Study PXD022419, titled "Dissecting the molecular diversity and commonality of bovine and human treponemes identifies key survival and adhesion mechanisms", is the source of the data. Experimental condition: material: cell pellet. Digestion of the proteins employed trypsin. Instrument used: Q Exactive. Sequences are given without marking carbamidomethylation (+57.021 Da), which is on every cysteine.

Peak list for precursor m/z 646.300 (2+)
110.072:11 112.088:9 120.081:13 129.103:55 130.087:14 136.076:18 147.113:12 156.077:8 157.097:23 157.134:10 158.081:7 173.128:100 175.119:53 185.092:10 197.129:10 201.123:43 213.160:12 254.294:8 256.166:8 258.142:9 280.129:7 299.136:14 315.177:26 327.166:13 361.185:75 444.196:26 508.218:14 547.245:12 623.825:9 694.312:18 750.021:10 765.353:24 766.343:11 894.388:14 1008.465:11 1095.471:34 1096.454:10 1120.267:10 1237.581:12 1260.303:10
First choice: VPSNEAFADGER, 99%
Backbone bonds with an ion: 7 of 11
Protein match: Uncharacterized protein (HMPREF9195_01999, A0AA87TE66)
Residues: 70-81
Precursor neutral mass: 1290.585 Da
Residues the ladder does not order: V1-P2, S3-N4, A8-D9, G10-E11
Interpreted peaks: imm(R-NH3) at 112.09, imm(F) at 120.08, y1 at 175.12, b2 at 197.13, a3 at 256.17, internal PSN at 299.14, y3 at 361.19, y5 at 547.25, y6 at 694.31, y7 at 765.35, y8 at 894.39, y10 at 1095.47